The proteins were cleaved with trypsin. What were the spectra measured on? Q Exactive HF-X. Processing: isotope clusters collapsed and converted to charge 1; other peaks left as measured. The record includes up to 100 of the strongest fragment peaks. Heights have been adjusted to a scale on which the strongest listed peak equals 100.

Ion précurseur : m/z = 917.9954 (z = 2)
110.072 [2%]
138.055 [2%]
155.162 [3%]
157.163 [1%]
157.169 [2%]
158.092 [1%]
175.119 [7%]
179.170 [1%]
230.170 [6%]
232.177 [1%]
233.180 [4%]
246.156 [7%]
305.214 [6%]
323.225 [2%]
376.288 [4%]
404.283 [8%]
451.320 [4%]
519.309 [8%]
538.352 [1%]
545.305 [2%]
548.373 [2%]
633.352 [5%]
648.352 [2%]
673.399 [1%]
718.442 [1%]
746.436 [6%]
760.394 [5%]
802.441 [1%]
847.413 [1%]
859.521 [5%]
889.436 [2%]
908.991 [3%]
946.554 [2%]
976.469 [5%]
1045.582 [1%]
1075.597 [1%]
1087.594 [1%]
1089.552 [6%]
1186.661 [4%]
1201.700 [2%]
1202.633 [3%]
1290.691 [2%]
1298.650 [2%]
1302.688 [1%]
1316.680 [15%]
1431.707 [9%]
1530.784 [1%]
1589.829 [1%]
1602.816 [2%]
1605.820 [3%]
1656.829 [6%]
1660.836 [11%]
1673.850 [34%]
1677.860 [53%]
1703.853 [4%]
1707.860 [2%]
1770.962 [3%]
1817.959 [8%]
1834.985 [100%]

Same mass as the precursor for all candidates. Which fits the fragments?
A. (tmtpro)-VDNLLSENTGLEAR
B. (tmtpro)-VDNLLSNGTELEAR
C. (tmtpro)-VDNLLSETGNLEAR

Answer: A
The matched b and y ions number 19 for A, 15 for B and 17 for C.

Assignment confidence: very high, 99%
Peak assignments: y1-NH3 (158.092), y1 (175.119), y2 (246.156), intact tag (305.214), a1 (376.288), b1 (404.283), b2 (519.309), y5 (545.305), b3 (633.352), a4 (718.442), b4 (746.436), y7 (760.394), b5 (859.521), y8 (889.436), prec-H2O++ (908.991), b6 (946.554), y9 (976.469), b7 (1075.597), y10 (1089.552), y11 (1202.633), b9 (1290.691), y12 (1316.680), y13 (1431.707), b12 (1589.829), prec (1834.985)